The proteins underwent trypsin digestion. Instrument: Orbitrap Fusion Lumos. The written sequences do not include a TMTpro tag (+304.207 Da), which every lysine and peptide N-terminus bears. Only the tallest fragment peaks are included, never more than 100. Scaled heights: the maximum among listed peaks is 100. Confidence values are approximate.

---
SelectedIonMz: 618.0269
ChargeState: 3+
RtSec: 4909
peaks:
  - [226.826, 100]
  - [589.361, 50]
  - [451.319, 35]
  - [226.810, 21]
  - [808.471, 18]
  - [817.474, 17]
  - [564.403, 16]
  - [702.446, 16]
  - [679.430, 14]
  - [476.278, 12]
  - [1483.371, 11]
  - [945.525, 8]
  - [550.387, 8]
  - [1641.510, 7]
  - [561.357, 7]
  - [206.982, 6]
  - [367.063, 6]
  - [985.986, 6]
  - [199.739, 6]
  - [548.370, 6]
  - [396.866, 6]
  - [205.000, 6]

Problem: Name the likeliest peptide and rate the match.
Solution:
- GNLIDQVEDLK 99%

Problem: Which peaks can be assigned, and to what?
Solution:
451.319 y1
476.278 b2
564.403 y2
589.361 b3
679.430 y3
702.446 b4
808.471 y4
817.474 b5
945.525 b6

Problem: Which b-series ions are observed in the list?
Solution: b2, b3, b4, b5 and b6.

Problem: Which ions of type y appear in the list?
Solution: y1, y2, y3 and y4.